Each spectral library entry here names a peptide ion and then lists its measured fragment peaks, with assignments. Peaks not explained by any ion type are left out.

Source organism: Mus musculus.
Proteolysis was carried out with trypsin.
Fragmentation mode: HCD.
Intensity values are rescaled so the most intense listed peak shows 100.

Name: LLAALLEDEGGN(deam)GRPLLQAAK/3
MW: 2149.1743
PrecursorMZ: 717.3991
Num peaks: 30
101.071 18 Imm-Q
102.055 5 Imm-E
129.103 61 y1-18
130.087 45 y1-17
147.113 63 y1
199.181 100 a2
201.124 15 y2-17
218.150 23 y2
227.176 85 b2
256.166 54 int. LAA
272.160 16 y3-17
289.188 14 y3
298.212 43 b3
341.255 18 a4
358.161 9 int. LED
369.250 28 b4
417.246 4 y4
477.300 18 y9^2+
656.356 9 y13^2+
713.868 16 y14^2+
740.467 9 y7
769.385 9 y15-18^2+
778.388 13 y15^2+
834.929 12 y16^2+
835.431 13 y16^2+ 13C
891.471 9 y17^2+
953.588 32 y9
962.508 9 y19^2+
1068.610 9 y10
1182.656 12 y12
Chance of being right: 99%